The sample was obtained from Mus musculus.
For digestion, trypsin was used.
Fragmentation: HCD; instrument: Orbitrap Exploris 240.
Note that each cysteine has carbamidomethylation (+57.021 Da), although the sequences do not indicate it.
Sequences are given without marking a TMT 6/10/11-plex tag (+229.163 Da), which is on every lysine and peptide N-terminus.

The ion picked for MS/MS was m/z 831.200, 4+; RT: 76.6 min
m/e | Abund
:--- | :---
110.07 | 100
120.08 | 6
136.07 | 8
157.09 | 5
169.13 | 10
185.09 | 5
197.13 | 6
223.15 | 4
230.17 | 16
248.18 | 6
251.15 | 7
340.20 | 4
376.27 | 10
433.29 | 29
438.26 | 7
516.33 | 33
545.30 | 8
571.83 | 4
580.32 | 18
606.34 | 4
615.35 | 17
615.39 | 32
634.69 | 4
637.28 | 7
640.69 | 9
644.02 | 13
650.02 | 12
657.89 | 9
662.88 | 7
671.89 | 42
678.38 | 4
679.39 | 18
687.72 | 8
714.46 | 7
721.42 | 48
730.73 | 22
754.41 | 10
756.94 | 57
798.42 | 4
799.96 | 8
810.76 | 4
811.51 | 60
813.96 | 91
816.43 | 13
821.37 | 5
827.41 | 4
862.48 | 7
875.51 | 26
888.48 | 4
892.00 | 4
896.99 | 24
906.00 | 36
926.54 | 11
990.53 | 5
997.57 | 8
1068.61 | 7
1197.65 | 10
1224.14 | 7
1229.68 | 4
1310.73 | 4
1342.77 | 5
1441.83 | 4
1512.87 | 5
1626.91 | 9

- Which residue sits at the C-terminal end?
  That is lysine (K).

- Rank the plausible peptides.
  VTDRNITLSLVANPSHLEAADPVVM(ox)GK
Match probability: 0.99

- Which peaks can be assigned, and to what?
  376.27 is y_1, 433.29 is y_2, 580.32 is y_3, 679.39 is y_4, 340.20 is y_4++, 875.51 is y_6, 438.26 is y_6++, 990.53 is y_7, 545.30 is b_3, 571.83 is b_8++, 1229.68 is b_9, 615.35 is b_9++, 1342.77 is b_10, 671.89 is b_10++, 1441.83 is b_11, 721.42 is b_11++, 1512.87 is b_12, 756.94 is b_12++, 1626.91 is b_13, 813.96 is b_13++, 862.48 is b_14++, 906.00 is b_15++, 650.02 is b_16+++, 687.72 is b_17+++, 730.73 is b_18+++, 754.41 is b_19+++, 1224.14 is b_21++, 816.43 is b_21+++, 516.33 is y_3-CH4SO, 615.39 is y_4-CH4SO, 714.46 is y_5-CH4SO, 811.51 is y_6-CH4SO, 926.54 is y_7-CH4SO, 997.57 is y_8-CH4SO, 1068.61 is y_9-CH4SO, 1197.65 is y_10-CH4SO, 1310.73 is y_11-CH4SO, 798.42 is b_5-NH3, 606.34 is b_9-H2O++, 662.88 is b_10-H2O++, 896.99 is b_15-H2O++, 157.09 is int. PS-CO, 169.13 is int. PV-CO, 185.09 is int. PS, 197.13 is int. PV, 223.15 is int. HL-CO, 251.15 is int. HL, 110.07 is Imm-H, 230.17 is tag ion

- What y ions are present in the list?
  y1, y2, y3, y4, y6 and y7.

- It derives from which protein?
  2-oxoglutarate dehydrogenase complex component E1 (Ogdh, Q60597), residues 361 to 387.

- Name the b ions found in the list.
  b3, b8, b9, b10, b11, b12, b13, b14, b15, b16, b17, b18, b19 and b21.